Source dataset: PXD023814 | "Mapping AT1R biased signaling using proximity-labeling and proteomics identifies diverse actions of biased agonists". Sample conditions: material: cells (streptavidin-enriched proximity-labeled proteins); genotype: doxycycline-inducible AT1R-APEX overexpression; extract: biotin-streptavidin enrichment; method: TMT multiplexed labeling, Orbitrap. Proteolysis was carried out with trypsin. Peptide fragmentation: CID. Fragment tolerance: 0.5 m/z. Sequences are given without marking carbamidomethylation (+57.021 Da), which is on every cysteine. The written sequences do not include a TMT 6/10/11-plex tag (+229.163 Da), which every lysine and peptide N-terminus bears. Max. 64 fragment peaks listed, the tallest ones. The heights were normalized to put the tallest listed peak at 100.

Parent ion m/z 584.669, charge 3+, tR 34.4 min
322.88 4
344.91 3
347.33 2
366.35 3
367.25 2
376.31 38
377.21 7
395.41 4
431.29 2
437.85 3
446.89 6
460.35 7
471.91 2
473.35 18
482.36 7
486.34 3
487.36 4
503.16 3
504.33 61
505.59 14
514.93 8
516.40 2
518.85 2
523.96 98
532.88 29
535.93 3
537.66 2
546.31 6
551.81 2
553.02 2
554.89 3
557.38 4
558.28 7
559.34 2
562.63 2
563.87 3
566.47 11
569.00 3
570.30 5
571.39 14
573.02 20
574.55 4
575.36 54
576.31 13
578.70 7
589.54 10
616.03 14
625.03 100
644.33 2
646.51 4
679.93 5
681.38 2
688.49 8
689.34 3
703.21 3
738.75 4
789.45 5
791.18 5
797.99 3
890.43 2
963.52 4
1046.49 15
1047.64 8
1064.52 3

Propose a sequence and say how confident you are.
FPSTETATLAQK, probability 0.99

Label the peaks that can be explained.
ion	m/z
y1+	376.31
b7-H2O++	473.35
y2-H2O+	486.34
y2+	504.33
b8-H2O++	523.96
b8++	532.88
y3-H2O+	557.38
y3+	575.36
y3+ iso1	576.31
b9++	589.54
b10-H2O++	616.03
b10++	625.03
b4-H2O+	644.33
y5+	789.45
b7+	963.52
b8-H2O+	1046.49
b8-H2O+ iso1	1047.64
b8+	1064.52

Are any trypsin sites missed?
None were missed.

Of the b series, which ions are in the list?
b7, b8, b9 and b10.